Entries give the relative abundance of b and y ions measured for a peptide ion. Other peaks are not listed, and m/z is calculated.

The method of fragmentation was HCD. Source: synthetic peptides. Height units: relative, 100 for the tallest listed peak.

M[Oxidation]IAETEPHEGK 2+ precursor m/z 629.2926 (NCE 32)
147.113 3 y1
204.134 13 y2
261.127 42 b2
332.164 37 b3
333.177 11 y3
399.193 2 y7²⁺
461.206 5 b4
470.236 11 y4
499.233 5 y9²⁺
555.775 2 y10²⁺
567.289 62 y5
691.297 4 b6
696.331 8 y6
797.379 29 y7
926.421 40 y8
997.458 100 y9
1110.543 7 y10

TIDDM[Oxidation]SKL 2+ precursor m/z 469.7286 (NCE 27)
132.102 2 y1
215.139 22 b2
260.197 2 y2
330.166 2 b3
347.229 2 y3
362.663 1 y6²⁺
404.181 1 b7²⁺
419.205 4 y7²⁺
445.193 1 b4
494.264 3 y4
592.228 1 b5
609.291 7 y5
679.260 1 b6
724.318 100 y6
807.355 1 b7
837.402 5 y7

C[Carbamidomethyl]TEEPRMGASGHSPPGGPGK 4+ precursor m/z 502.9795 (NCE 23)
147.113 3 y1
262.086 13 b2
301.187 2 y3
305.171 32 y7²⁺
348.687 2 y8²⁺
391.128 3 b3
438.517 22 b12³⁺
467.528 28 b13³⁺
497.249 100 y16³⁺
512.283 14 y6
520.171 13 b4
540.263 9 y17³⁺
583.278 69 y18³⁺
609.336 33 y7
616.960 23 y19³⁺
657.272 10 b12²⁺
696.367 15 y8
700.788 14 b13²⁺

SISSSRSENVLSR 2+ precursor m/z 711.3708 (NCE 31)
175.119 100 y1
201.123 82 b2
262.151 14 y2
288.155 14 b3
375.235 25 y3
524.257 26 b10²⁺
567.797 13 y10²⁺
588.346 49 y5
611.313 12 y11²⁺
618.321 17 b6
717.389 14 y6
804.421 86 y7
834.395 63 b8
948.438 39 b9
1047.506 68 b10
1160.591 69 b11
1247.623 71 b12

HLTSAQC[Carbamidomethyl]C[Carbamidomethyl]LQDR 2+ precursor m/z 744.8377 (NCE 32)
175.119 20 y1
251.150 98 b2
352.198 6 b3
418.204 3 y3
510.267 3 b5
531.289 3 y4
691.319 5 y5
851.350 13 y6
979.408 13 y7
1050.446 10 y8
1137.478 28 y9
1238.525 100 y10
1314.557 3 b11
1351.609 22 y11

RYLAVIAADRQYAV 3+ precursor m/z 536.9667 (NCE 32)
118.086 28 y1
189.123 15 y2
252.650 1 b4²⁺
302.184 2 b5²⁺
320.172 1 b2
352.187 1 y3
358.726 3 b6²⁺
394.245 3 b7²⁺
433.256 3 b3
487.277 1 b9²⁺
504.293 31 b4
565.327 18 b10²⁺
603.361 100 b5
629.357 60 b11²⁺
636.346 6 y5
710.888 67 b12²⁺
716.445 34 b6
746.407 62 b13²⁺
751.373 16 y6
787.482 8 b7
822.410 32 y7
858.520 1 b8
893.448 38 y8
973.547 4 b9
1006.532 5 y9

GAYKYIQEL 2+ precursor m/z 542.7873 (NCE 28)
129.066 31 b2
132.102 84 y1
261.145 20 y2
292.129 7 b3
348.689 10 b6²⁺
389.203 13 y3
412.719 15 b7²⁺
420.224 15 b4
477.240 6 b8²⁺
583.287 38 b5
696.372 100 b6
793.445 15 y6
824.430 75 b7
953.473 46 b8
956.509 26 y7

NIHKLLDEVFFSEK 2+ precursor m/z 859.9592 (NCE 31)
147.113 49 y1
228.134 4 b2
276.155 7 y2
363.187 46 y3
365.193 86 b3
493.288 49 b4
510.256 37 y4
606.372 37 b5
657.324 44 y5
677.866 9 y11²⁺
719.456 14 b6
746.396 100 y12²⁺
756.393 15 y6
885.435 32 y7
1000.462 38 y8
1062.594 19 b9
1113.546 54 y9
1226.630 85 y10
1354.725 41 y11
1356.731 19 b11
1491.784 16 y12

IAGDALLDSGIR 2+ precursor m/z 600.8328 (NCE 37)
175.119 29 y1
185.128 47 b2
242.150 8 b3
288.203 1 y2
345.224 6 y3
357.177 16 b4
387.229 1 y7²⁺
428.214 14 b5
432.257 100 y4
541.298 3 b6
547.283 44 y5
660.367 67 y6
773.452 41 y7
844.489 50 y8
913.463 1 b10
959.516 11 y9
1016.537 70 y10
1087.574 43 y11